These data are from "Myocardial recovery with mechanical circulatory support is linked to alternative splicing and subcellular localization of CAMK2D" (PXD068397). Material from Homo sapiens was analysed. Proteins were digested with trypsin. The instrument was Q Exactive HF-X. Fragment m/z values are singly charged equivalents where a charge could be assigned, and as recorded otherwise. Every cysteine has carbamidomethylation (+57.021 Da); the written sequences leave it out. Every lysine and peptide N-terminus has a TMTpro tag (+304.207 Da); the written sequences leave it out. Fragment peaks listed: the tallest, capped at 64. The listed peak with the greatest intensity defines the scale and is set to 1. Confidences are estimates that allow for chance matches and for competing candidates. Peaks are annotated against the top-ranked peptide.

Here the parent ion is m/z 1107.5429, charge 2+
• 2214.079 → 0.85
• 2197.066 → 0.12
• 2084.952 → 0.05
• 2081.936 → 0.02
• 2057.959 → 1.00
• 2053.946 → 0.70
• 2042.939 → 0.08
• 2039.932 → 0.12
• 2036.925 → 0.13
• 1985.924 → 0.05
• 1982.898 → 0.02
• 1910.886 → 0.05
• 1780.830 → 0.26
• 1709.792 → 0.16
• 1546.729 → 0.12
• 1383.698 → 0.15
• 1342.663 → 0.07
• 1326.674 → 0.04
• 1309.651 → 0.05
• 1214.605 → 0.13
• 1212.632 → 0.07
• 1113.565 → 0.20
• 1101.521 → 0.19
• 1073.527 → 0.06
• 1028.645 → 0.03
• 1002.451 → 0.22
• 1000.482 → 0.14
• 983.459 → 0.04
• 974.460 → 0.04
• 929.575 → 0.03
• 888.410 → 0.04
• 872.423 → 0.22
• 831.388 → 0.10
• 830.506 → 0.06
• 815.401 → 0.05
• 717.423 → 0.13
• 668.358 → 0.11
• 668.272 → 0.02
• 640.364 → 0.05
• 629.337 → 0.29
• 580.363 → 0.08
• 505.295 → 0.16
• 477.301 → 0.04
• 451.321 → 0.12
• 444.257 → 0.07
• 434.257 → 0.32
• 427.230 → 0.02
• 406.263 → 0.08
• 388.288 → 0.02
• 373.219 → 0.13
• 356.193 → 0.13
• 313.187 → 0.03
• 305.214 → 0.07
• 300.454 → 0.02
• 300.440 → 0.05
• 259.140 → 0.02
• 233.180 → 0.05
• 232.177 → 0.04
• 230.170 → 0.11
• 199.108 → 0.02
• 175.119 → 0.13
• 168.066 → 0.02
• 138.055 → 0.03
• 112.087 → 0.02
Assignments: 175.12 [y1+ +R] | 373.22 [y3+ +PT] | 444.26 [y4+ +A] | 629.34 [y6+ +GQ] | 815.40 [y8+ +GE] | 872.42 [y9+ +G] | 1000.48 [y10+ +Q] | 1113.57 [y11+ +L] | 1212.63 [y12+ +V] | 1326.67 [y13+ +N] | 1383.70 [y14+ +G] | 1546.73 [y15+ +M[+31.9898]] | 1709.79 [y16+ +Y] | 1780.83 [y17+ +A] | 434.26 [b1+ +E] | 505.30 [b2+ +A] | 668.36 [b3+ +Y] | 831.39 [b4+ +M[+31.9898]] | 888.41 [b5+ +G] | 1002.45 [b6+ +N] | 1101.52 [b7+ +V] | 1214.61 [b8+ +L] | 1342.66 [b9+ +Q] | 259.14 [y2-NH3+] | 356.19 [y3-NH3+] | 427.23 [y4-NH3+] | 983.46 [y10-NH3+] | 1309.65 [y13-NH3+] | 406.26 [a1+] | 477.30 [a2+] | 640.36 [a3+] | 974.46 [a6+] | 1073.53 [a7+] | 2214.08 [prec+] | 199.11 [internal PT] | 112.09 [immonium R-NH3] | 305.21 [whole tag]
Proposed sequence: EAYM[+31.9898]GNVLQGGEGQAPTR, very likely
Modified residues: dioxidation on M4; Chemical formula: C86[13C]7H149N25[15N]2O33S; Calculated mass: 2213.0707 Da; Intensity explained: 61%; Protein match: Acetyl-CoA acetyltransferase, mitochondrial (ACAT1, P24752); Taxon: Homo sapiens; Neutral mass: 2213.071 Da; Residues the ladder does not order: G11-E12, G13-Q14, P16-T17